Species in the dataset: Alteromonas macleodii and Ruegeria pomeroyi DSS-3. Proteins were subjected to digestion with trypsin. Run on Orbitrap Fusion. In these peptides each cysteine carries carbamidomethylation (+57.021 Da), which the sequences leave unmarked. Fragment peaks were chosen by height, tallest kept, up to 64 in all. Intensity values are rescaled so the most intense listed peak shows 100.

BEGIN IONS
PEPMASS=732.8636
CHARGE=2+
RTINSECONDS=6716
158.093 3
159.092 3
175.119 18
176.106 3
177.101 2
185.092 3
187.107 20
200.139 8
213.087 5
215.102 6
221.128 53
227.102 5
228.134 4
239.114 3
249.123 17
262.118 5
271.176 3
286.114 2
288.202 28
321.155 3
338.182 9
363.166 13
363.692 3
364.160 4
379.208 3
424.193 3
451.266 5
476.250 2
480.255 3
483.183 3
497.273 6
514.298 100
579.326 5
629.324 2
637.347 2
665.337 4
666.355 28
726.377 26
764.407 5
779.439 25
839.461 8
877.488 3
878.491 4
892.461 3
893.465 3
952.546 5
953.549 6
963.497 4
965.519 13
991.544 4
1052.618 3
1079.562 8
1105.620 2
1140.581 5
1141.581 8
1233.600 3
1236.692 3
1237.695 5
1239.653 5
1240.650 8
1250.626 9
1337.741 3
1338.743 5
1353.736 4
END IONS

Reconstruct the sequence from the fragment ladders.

Precursor neutral mass is 1463.713 Da (m/z 732.8636, charge state 2+).

y ions: C-terminus first, starting mass water plus a proton (19.018):
y1 175.119: +156.101 = R
y2 338.182: +163.063 = Y
y3 451.266: +113.084 = L/I
y4 579.326: +128.060 = Q
y5 666.355: +87.029 = S
y6 779.439: +113.084 = L/I
y7 965.519: +186.080 = W
y8 1079.562: +114.043 = N
y10 1250.626: +171.064 = a gap, perhaps G + N
Last y -> MH+ (whole peptide): 214.09 = a gap, perhaps D + V

From these steps alone: (214.09 Da)(171.064 Da)NWLSQLYR. Mass does not tell L from I, so L stands for either.

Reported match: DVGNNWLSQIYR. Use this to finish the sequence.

214.09: DV, 214.095 by calculation
171.064: GN, 171.064 by calculation
Calculated mass 1463.716 Da; observed 1463.713 Da.

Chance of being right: 99%
Peak labels: {"y1": 175.119, "y2": 338.182, "y3": 451.266, "y4": 579.326, "y5": 666.355, "y6": 779.439, "y7": 965.519, "y8": 1079.562, "y10": 1250.626, "b2": 215.102, "y1-NH3": 158.093, "y2-NH3": 321.155, "y10-NH3": 1233.600, "b5-NH3": 483.183, "a2": 187.107, "internal GNN": 286.114, "W immonium": 159.092}